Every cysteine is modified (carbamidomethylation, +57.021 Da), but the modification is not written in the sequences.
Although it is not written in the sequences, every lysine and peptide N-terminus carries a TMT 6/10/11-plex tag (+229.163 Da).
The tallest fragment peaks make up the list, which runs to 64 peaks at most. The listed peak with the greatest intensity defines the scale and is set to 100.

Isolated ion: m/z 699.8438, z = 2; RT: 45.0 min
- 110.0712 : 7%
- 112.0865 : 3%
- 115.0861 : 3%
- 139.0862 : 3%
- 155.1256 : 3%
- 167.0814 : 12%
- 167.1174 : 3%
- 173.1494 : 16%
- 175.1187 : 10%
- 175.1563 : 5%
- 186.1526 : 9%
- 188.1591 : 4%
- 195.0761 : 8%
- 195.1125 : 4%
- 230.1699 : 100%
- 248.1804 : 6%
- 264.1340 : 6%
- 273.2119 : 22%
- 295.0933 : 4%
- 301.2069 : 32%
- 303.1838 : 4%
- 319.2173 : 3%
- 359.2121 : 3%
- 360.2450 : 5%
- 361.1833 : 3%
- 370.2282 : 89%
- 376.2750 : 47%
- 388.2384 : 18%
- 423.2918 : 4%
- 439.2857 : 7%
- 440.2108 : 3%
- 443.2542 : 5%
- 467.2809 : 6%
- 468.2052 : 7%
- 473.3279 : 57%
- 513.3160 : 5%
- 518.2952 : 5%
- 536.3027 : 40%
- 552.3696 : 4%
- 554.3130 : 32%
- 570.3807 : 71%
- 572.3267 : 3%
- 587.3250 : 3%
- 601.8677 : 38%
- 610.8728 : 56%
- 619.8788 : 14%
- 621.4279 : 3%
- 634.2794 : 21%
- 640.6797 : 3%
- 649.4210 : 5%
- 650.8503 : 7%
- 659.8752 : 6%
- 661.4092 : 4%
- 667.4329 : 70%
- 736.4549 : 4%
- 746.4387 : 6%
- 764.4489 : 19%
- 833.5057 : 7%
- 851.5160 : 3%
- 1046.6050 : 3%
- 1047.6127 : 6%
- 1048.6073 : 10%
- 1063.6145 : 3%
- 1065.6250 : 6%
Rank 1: AS(ph)PS(ph)PPPK 99%
Modified residues: phosphorylation on S2 and phosphorylation on S4
Calculated monoisotopic mass: 1397.6763 Da
Precursor mass error: -2.3 ppm
Share of listed intensity explained: 57%
Cleavages seen: 6 of 7
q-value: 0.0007
Neutral mass: 1397.673 Da
Residues the ladder does not order: P3-S4
Peak labels:
int PP-CO 167.1174
int PP 195.1125
tag ion 230.1699
a(1) 273.2119
b(1) 301.2069
b(2)-H3PO4 370.2282
y(1) 376.2750
a(2) 440.2108
b(3)-H3PO4 467.2809
b(2) 468.2052
y(2) 473.3279
y(3)-H2O 552.3696
y(3) 570.3807
b(4)-H3PO4 634.2794
y(4)-H2O 649.4210
precursor-H3PO4²⁺ 650.8503
y(4) 667.4329
y(5)-H3PO4 736.4549
y(6)-H3PO4 833.5057

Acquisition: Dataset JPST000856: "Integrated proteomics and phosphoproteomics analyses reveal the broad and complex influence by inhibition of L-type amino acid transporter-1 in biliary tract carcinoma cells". This sample is of Homo sapiens origin. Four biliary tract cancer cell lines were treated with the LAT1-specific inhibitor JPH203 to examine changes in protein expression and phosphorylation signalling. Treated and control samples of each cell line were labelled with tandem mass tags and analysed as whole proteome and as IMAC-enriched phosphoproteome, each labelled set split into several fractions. Conditions of this sample: strain: KKU-055; material: biliary tract cancer cells; extract: IMAC phosphopeptide enrichment. Proteolytic enzyme: trypsin. The instrument was Q Exactive.